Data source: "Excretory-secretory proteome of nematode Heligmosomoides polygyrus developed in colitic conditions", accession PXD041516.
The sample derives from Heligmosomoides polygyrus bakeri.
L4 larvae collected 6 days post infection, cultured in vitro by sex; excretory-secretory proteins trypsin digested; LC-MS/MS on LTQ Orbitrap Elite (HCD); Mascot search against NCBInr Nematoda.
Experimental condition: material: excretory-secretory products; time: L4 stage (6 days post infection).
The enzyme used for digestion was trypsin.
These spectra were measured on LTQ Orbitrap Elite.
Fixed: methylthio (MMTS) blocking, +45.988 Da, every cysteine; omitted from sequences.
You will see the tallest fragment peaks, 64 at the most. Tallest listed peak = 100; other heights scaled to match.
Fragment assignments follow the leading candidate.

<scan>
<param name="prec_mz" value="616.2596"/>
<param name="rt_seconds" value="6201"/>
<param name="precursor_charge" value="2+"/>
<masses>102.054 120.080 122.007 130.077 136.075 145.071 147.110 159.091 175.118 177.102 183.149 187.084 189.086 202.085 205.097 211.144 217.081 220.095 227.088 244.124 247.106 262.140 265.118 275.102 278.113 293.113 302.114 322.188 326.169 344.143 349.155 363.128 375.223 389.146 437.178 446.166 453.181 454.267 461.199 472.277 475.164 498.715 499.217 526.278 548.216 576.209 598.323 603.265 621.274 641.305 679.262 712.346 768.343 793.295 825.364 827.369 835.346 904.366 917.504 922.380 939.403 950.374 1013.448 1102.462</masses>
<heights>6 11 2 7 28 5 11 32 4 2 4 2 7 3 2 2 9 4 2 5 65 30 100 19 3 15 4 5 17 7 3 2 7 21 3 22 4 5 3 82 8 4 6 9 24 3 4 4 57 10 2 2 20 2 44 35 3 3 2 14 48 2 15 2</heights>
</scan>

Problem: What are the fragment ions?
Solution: 147.110: y1, 262.140: y2, 375.223: y3, 472.277: y4, 621.274: y5, 768.343: y6, 825.364: y7, 939.403: y8, 1102.462: y9, 293.113: b2, 454.267: y4-H2O, 603.265: y5-H2O, 922.380: y8-NH3, 461.199: y8-H2O^2+, 275.102: b2-H2O, 389.146: b3-H2O, 446.166: b4-H2O, 102.054: a1, 265.118: a2, 177.102: internal-GF-CO, 183.149: internal-PL-CO, 205.097: internal-GF, 211.144: internal-PL, 278.113: internal-YN, 326.169: internal-PLD, 475.164: internal-CPLD, 120.080: imm. F, 136.075: imm. Y

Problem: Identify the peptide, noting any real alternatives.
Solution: EYNGFCPLDK
Match probability: 99%
Other possibilities: -

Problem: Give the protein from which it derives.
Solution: Peptidase family M13 (HPBE_LOCUS53, A0A3P7WLY7), residues 408 to 417.